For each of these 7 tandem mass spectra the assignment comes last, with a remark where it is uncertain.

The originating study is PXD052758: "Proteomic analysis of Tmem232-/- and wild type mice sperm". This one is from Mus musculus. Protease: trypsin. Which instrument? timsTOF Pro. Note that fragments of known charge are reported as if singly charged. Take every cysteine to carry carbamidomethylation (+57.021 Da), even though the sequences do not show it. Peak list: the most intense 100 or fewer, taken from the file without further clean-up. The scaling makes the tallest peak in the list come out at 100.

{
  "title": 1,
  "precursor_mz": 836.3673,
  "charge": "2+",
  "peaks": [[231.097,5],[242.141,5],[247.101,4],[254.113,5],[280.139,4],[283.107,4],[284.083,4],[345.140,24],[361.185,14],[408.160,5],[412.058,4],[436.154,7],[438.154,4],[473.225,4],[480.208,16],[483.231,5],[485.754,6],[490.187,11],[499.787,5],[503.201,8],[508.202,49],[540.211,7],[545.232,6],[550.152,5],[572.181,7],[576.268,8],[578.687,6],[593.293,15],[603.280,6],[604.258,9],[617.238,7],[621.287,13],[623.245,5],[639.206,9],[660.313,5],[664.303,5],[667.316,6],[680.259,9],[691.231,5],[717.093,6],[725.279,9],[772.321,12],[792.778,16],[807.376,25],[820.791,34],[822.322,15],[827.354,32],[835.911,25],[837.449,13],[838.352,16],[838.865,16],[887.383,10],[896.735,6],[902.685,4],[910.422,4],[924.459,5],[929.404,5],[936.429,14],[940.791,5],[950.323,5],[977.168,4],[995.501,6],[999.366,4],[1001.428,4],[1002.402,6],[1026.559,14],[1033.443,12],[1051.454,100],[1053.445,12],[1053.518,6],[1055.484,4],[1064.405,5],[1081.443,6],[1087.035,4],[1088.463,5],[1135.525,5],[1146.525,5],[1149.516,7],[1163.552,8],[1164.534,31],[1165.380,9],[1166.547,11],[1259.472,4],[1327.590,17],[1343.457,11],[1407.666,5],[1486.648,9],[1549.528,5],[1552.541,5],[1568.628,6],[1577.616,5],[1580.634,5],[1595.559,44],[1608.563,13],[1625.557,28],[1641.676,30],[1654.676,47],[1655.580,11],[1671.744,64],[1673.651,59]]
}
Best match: TENYIN[+0.9840]ENTETQSK (confidence 0.90)
Modifications: deamidation on N6
Intensity explained: 31%
Annotated peaks: 1051.454 [y9], 508.202 [b4], 827.354 [p-H2O^2], 1164.534 [y10], 807.376 [y7], 345.140 [b3], 1327.590 [y11], 480.208 [a4], 593.293 [a5], 936.429 [y8], 621.287 [b5], 1033.443 [y9-H2O], 490.187 [b4-H2O], 604.258 [b5-NH3], 603.280 [b5-H2O], 664.303 [y11^2], 1146.525 [y10-H2O], 231.097 [b2]

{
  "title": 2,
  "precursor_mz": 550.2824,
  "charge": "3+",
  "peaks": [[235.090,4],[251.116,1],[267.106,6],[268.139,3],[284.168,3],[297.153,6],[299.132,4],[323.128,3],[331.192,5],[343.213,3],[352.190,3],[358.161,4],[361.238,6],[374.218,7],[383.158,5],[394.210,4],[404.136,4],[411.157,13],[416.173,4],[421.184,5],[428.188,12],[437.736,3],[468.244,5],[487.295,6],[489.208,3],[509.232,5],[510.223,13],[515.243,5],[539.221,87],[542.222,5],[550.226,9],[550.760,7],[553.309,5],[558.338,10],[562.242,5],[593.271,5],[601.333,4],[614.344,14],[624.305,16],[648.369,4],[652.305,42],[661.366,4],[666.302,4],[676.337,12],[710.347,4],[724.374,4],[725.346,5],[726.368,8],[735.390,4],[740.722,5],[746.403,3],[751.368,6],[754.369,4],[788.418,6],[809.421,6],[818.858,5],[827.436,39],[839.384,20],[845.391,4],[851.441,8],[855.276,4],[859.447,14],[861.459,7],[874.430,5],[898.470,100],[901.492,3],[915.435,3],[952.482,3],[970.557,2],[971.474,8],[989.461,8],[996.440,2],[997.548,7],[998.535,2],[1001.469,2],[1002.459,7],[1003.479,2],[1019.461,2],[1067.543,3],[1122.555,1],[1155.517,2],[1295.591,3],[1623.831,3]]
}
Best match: HESGQLVAE[-18.0106]TGALAQR (confidence 0.65) / HESGQLVAET[-18.0106]GALAQR (confidence 0.25)
Annotated peaks for the first candidate: 898.470 [y9], 539.221 [b5], 652.305 [b6], 827.436 [y8], 411.157 [b4], 558.338 [y5], 374.218 [y3], 997.548 [y10], 809.421 [y8-H2O], 751.368 [b7], 487.295 [y4], 267.106 [b2], 509.232 [b10-NH3^2], 648.369 [y13^2], 915.435 [b9-H2O]

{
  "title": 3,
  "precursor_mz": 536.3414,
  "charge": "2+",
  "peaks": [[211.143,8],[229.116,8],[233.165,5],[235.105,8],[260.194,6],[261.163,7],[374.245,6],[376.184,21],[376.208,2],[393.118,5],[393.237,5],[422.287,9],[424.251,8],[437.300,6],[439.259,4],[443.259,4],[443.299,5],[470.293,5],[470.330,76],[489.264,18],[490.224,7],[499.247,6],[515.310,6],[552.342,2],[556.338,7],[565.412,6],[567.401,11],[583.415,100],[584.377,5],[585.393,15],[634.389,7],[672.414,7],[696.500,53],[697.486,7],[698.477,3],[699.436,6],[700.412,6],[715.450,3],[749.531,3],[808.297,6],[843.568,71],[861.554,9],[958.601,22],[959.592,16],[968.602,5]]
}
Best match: LDFILPLIK (confidence 0.99)
Modifications: none
Intensity explained: 65%
Annotated peaks: 583.415 [y5], 470.330 [y4], 843.568 [y7], 696.500 [y6], 958.601 [y8], 376.184 [b3], 489.264 [b4], 422.287 [y7^2], 229.116 [b2], 211.143 [int LP], 260.194 [y2]

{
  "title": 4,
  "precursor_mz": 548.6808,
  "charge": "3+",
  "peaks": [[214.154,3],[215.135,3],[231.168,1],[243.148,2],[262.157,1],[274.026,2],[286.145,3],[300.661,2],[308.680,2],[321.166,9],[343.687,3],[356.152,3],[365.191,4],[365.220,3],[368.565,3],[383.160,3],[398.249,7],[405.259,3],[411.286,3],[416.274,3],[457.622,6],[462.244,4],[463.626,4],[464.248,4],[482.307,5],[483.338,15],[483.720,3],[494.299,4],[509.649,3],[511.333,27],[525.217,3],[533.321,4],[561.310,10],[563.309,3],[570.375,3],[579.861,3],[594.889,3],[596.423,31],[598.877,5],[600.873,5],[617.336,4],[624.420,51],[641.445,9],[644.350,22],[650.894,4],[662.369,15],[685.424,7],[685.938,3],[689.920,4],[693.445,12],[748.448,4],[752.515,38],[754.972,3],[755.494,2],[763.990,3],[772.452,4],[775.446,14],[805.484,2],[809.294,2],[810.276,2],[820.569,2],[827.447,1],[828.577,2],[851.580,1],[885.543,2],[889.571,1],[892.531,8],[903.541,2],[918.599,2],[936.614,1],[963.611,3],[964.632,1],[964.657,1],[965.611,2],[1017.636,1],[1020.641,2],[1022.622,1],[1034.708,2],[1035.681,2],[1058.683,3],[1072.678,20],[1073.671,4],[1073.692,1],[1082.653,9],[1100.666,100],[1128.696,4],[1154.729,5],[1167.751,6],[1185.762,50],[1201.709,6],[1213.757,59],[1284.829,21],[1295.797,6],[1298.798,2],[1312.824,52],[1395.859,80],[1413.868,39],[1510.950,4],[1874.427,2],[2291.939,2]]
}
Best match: RLAGLLKPGGHLVTLV (confidence 0.99)
Modifications: none
Intensity explained: 71%
Annotated peaks: 1100.666 [b11], 1395.859 [b14-H2O], 1213.757 [b12], 1312.824 [b13], 624.420 [b6], 1185.762 [a12], 1413.868 [b14], 752.515 [b7], 596.423 [a6], 511.333 [b5], 1284.829 [a13], 1072.678 [a11], 483.338 [a5], 1082.653 [b11-H2O], 892.531 [y9], 398.249 [b4], 1295.797 [b13-NH3], 598.877 [b12-NH3^2], 482.307 [b10^2], 462.244 [int PGGHL], 365.191 [int GGHL], 494.299 [b5-NH3], 754.972 [b15-H2O^2], 763.990 [b15^2], 416.274 [b8-H2O^2], 963.611 [b10], 1020.641 [y10], 231.168 [y2], 889.571 [b9-NH3]

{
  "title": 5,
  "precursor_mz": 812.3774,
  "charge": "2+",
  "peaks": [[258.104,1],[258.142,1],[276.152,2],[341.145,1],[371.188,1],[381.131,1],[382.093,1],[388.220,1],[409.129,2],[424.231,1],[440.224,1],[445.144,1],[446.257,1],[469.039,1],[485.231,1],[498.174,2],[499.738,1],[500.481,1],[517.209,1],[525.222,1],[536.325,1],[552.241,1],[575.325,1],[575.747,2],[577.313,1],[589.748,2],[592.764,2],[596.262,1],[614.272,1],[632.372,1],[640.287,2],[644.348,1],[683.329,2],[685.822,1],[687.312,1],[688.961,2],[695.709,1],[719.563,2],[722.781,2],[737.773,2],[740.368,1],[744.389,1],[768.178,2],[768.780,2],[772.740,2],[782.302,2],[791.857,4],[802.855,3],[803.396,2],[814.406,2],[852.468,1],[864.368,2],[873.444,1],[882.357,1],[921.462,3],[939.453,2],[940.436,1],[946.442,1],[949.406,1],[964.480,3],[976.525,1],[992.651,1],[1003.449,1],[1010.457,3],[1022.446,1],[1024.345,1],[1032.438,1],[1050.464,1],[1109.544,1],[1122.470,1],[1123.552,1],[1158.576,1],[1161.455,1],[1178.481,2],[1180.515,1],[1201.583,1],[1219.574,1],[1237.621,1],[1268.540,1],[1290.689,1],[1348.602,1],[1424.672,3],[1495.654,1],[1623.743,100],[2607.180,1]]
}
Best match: EAGEQVASSPAEVAEK with a sodium ion in place of a proton (+21.982 Da) (unlocalised) (confidence 0.40)
Annotated peaks: 1010.457 [y10], 939.453 [y9], 1178.481 [b12], 276.152 [y2], 498.174 [b5-NH3], 258.142 [y2-H2O], 614.272 [b6], 258.104 [b3], 596.262 [b6-H2O], 446.257 [y4], 1109.544 [y11], 1348.602 [b14], 1161.455 [b12-NH3], 1219.574 [y12-H2O]

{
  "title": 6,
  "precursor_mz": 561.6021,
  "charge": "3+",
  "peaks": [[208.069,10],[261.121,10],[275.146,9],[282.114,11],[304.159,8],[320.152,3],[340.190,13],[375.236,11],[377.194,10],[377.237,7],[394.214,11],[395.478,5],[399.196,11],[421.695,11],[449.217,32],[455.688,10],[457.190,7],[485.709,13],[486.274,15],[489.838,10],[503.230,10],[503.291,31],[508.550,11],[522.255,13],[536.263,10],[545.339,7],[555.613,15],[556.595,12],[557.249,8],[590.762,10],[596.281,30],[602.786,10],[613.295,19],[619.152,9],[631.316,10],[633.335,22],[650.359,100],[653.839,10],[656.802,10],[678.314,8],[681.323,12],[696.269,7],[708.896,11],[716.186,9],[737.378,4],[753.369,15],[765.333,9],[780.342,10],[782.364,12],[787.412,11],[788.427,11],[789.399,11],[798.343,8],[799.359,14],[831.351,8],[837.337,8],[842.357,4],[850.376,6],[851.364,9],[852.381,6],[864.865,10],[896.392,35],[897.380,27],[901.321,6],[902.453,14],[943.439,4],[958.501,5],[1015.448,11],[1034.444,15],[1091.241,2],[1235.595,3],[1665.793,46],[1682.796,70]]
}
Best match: RYEFQGN[+0.9840]HFQVTR (confidence 0.98)
Modifications: deamidation on N7
Intensity explained: 42%
Annotated peaks: 650.359 [y5], 1682.796 [p], 896.392 [b7], 449.217 [b3], 503.291 [y4], 596.281 [b4], 633.335 [y5-NH3], 486.274 [y4-NH3], 555.613 [p-H2O^3], 902.453 [y7], 394.214 [y6^2], 787.412 [y6], 1015.448 [b8-H2O], 375.236 [y3], 590.762 [b9^2]

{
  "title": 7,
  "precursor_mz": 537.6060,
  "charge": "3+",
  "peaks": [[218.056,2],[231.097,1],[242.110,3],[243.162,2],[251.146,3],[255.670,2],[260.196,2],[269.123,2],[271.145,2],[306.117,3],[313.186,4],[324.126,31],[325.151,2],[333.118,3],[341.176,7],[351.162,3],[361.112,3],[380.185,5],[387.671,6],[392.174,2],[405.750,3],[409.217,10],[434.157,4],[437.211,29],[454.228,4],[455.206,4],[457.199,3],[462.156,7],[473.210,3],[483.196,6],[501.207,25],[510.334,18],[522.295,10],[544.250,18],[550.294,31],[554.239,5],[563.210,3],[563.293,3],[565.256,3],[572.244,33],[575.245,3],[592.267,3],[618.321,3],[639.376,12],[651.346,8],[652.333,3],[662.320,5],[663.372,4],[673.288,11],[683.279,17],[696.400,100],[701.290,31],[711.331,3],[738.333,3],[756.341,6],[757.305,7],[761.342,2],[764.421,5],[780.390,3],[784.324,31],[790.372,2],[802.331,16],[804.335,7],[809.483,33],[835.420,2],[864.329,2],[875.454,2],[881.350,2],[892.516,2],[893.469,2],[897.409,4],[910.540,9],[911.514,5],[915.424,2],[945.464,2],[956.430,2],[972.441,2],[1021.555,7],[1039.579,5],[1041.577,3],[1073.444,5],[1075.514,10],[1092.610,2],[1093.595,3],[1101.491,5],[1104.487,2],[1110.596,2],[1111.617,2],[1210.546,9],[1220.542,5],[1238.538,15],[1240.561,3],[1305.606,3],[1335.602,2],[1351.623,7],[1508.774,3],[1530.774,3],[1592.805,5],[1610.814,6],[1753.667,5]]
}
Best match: [-18.0106]-EKTCAETLGEHIIK (confidence 0.40)
Annotated peaks: 696.400 [y6], 809.483 [y7], 572.244 [b5], 784.324 [b7-H2O], 324.126 [int GEH], 701.290 [b6], 437.211 [int LGEH], 501.207 [b4], 510.334 [y4], 544.250 [a5], 683.279 [b6-H2O], 802.331 [b7], 1238.538 [b11], 639.376 [y5], 1210.546 [a11], 910.540 [y8], 341.176 [b3], 1351.623 [b12], 1021.555 [y9-H2O], 483.196 [b4-H2O], 1610.814 [p], 1220.542 [b11-H2O], 554.239 [b5-H2O], 1039.579 [y9], 1101.491 [b10], 897.409 [b8-H2O], 313.186 [a3], 306.117 [int GEH-H2O], 1093.595 [y10-NH3], 972.441 [b9], 1092.610 [y10-H2O], 915.424 [b8], 255.670 [y4^2], 1110.596 [y10], 892.516 [y8-H2O], 260.196 [y2], 231.097 [int ET]